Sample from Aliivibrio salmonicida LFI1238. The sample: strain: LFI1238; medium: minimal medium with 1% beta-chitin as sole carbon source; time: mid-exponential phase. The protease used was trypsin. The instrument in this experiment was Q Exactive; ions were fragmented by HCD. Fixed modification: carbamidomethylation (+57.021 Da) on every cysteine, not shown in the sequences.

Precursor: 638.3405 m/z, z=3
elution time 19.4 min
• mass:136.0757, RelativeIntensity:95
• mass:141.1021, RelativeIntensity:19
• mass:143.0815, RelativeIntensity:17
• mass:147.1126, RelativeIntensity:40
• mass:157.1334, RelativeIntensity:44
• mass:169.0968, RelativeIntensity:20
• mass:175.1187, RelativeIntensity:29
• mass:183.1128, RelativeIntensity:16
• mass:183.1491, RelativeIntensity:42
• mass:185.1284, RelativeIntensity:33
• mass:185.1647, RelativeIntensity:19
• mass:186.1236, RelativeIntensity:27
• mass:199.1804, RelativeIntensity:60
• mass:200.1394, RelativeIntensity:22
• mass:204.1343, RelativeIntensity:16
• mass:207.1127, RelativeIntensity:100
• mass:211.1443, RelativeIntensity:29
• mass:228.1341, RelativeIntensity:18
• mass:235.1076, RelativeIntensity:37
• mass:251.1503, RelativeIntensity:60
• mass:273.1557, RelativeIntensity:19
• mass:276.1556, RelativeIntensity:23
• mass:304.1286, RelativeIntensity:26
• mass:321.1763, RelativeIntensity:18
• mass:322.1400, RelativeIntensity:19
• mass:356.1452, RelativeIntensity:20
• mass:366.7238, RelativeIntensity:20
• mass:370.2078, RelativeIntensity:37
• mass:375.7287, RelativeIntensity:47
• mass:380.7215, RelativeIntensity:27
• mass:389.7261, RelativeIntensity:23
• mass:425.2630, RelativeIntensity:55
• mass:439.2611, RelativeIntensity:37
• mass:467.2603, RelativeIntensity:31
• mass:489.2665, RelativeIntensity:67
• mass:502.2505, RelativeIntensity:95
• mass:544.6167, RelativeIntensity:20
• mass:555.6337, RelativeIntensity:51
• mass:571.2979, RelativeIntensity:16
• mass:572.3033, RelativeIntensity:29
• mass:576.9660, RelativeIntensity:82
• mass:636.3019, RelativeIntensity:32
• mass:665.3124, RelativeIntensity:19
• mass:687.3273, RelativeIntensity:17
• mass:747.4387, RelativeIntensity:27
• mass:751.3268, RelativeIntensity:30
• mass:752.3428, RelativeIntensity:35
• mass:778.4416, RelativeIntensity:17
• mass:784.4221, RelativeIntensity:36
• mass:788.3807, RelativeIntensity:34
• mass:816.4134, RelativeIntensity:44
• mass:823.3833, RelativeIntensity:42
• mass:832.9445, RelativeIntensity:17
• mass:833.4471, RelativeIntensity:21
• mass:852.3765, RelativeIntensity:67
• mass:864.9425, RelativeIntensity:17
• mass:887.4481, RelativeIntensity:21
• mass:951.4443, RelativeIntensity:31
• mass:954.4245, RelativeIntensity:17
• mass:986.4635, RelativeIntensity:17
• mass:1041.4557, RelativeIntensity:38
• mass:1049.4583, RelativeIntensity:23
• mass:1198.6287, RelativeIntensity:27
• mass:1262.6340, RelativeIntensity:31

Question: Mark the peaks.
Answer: {"y(1)": 147.1126, "y(3)": 321.1763, "y(5)": 489.2665, "y(6)": 636.3019, "y(7)": 751.3268, "y(8)": 852.3765, "y(9)": 951.4443, "y(12)": 1262.6340, "y(16)^2": 816.4134, "y(16)^3": 544.6167, "y(17)^2": 864.9425, "y(17)^3": 576.9660, "b(2)": 185.1284, "y(6)-CH4SO": 572.3033, "y(7)-CH4SO": 687.3273, "y(8)-CH4SO": 788.3807, "y(9)-CH4SO": 887.4481, "y(12)-CH4SO": 1198.6287, "y(16)-CH4SO^2": 784.4221, "y(17)-CH4SO^2": 832.9445, "a(2)": 157.1334, "int SGK": 273.1557, "int PSGK": 370.2078, "int PPSGK": 467.2603, "y(17)-CH4SO^2 isotope": 833.4471}

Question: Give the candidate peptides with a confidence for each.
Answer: IAPPSGKPTLVTDM[+15.9949]PASSK (firm)